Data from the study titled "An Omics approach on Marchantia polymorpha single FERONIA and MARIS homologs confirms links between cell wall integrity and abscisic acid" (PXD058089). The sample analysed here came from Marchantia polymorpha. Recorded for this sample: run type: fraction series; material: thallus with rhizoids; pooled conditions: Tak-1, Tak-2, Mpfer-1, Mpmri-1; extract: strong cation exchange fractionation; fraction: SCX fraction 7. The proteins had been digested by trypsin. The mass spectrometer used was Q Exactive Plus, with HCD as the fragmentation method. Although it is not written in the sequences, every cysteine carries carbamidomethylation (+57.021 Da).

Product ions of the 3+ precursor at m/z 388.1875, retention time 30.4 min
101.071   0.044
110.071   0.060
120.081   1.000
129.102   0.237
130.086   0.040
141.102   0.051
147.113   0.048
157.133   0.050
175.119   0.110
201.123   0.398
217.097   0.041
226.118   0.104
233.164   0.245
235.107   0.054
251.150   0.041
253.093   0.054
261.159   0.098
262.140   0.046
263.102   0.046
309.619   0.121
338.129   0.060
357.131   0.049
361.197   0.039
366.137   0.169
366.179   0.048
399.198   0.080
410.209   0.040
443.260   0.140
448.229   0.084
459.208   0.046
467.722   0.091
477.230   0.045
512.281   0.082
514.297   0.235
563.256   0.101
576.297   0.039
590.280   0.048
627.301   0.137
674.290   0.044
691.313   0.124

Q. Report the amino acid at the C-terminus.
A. Arginine, i.e. R.

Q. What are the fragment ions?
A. 175.119 is y1 +R | 361.197 is y2 +W | 448.229 is y3 +S | 563.256 is y4 +D | 691.313 is y5 +Q | 410.209 is y6(2+) +K | 467.722 is y7(2+) +D | 674.290 is y5-NH3 | 459.208 is y7-NH3(2+) | 201.123 is a2 | 101.071 is imm(Q)

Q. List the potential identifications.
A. DIDKQDSWR
Chance of being right: 99%

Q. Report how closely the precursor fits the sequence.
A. The calculated value is m/z 388.1878, and the resulting error is -0.7 ppm.

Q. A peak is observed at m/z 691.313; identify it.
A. The signal at m/z 691.313 corresponds to y5, namely the last 5 residues (QDSWR), charge 1+.